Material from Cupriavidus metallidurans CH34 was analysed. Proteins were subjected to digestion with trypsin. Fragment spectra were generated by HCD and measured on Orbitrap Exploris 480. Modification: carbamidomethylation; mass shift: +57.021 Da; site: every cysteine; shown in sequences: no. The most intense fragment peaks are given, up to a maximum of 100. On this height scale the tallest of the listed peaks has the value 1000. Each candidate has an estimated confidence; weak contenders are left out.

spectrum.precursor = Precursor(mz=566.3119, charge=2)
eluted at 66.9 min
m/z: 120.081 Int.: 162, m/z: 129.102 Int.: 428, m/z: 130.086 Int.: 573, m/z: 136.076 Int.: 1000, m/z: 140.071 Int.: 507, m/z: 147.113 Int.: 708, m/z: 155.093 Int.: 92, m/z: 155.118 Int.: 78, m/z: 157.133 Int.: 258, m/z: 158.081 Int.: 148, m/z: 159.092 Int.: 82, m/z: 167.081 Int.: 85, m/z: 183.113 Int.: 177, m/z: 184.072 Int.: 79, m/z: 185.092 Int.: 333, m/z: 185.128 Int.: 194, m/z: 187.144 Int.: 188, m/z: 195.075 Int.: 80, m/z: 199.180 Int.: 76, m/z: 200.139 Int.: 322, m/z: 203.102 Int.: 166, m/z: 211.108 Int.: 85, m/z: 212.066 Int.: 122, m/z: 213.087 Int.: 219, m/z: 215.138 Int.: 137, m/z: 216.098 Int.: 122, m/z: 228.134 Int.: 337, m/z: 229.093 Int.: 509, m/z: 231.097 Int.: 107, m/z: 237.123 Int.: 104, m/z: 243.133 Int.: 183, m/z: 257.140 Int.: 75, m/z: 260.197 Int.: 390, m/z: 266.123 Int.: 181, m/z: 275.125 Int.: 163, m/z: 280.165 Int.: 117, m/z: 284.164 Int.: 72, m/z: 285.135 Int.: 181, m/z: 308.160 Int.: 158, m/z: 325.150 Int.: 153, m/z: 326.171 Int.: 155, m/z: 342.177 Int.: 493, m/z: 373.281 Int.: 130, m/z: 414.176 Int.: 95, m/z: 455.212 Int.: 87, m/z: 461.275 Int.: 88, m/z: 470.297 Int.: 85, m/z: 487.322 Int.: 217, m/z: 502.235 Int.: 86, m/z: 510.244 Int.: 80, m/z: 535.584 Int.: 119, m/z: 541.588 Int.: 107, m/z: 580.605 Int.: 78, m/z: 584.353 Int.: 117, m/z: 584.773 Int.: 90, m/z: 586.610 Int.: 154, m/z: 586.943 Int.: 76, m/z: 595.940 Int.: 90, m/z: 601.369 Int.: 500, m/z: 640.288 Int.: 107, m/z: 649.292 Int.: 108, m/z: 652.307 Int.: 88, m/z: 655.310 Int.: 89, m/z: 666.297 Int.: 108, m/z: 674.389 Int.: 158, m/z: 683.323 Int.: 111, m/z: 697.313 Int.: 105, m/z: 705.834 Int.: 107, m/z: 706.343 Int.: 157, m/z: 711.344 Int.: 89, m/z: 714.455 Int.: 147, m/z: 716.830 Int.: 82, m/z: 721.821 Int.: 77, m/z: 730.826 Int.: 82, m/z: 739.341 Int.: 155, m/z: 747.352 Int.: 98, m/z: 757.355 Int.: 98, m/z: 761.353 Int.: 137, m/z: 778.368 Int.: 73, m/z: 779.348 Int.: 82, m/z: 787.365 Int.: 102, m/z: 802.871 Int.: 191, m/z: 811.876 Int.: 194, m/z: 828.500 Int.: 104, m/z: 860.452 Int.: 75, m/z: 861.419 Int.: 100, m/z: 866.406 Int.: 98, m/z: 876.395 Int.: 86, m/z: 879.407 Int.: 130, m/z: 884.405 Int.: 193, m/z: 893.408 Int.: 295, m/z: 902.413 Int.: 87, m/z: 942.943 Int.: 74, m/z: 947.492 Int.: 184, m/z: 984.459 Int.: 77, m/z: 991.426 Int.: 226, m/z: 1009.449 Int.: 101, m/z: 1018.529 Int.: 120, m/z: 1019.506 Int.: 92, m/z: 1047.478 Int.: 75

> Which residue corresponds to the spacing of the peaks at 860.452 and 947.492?
The gap comes to 87.040. The residue that fits is serine (S), residue mass 87.032.

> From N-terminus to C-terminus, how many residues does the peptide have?
It has 10 residues.

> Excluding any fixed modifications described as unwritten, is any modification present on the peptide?
No, nothing to report.

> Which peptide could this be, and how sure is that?
IASWNVNSLK (confidence 99%)

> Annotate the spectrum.
129.102 → y1-18
130.086 → y1-17
147.113 → y1
157.133 → a2
159.092 → Imm-W
185.128 → b2
260.197 → y2
461.275 → y4
674.389 → y6
860.452 → y7
947.492 → y8
1018.529 → y9
Apparently also in the isolation window: HHQTYVTNLNNLIK/3 at m/z 565.64, with b2 275.125, y3 373.281, y4 487.322, y5 601.369, y6 714.455